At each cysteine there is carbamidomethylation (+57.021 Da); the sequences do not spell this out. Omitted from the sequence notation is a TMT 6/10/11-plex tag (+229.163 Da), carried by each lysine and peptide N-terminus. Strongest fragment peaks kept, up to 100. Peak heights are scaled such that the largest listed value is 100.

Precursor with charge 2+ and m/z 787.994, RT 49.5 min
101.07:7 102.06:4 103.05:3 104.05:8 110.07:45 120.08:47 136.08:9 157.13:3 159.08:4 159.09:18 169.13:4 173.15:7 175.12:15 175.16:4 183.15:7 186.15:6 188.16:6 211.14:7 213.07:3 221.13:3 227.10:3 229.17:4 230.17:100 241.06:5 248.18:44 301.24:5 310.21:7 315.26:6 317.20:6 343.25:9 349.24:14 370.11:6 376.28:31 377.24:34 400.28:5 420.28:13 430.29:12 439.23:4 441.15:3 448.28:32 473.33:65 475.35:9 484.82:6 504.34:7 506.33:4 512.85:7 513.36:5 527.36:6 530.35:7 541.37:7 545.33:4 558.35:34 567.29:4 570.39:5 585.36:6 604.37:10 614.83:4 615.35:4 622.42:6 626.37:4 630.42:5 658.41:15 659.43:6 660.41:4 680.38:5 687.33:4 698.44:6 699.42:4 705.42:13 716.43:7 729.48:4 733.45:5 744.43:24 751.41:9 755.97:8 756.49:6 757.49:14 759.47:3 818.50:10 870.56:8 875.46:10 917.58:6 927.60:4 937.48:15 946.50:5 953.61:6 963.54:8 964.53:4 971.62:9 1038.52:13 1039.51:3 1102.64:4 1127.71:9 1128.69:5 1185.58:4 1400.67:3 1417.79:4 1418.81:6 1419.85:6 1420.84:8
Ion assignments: cleaved tag at 230.17; y2 at 473.33; F immonium at 120.08; b1 at 377.24; b2 at 448.28; y1 at 376.28; b4 at 658.41; a1 at 349.24; b5 at 757.49; a2 at 420.28; y4 at 705.42; y3 at 604.37; y5 at 818.50; y8 at 1127.71; b7 at 971.62; b6 at 870.56; M immonium at 104.05; internal-PIV at 310.21; y6 at 917.58; b7-H2O at 953.61; b3 at 545.33
Putative peptide: FAPIVLTMPK
Chance of being right: 0.99
Runners-up: none close
Modifications: only the fixed ones | Share of listed intensity explained: 43% | Backbone bonds with an ion: 9 of 9 | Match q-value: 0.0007 | Source protein: Cartilage intermediate layer protein 1 (CILP, O75339) | Location: 282-291 | Taxon: Homo sapiens

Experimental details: The origin of the sample is Homo sapiens. Experimental condition: run type: fraction series; material: synovial tissue; mixed groups: rheumatoid arthritis pools and osteoarthritis pools; extract: high pH reversed-phase peptide fraction. Proteins were proteolysed with trypsin. Instrument and fragmentation method: Q Exactive, HCD.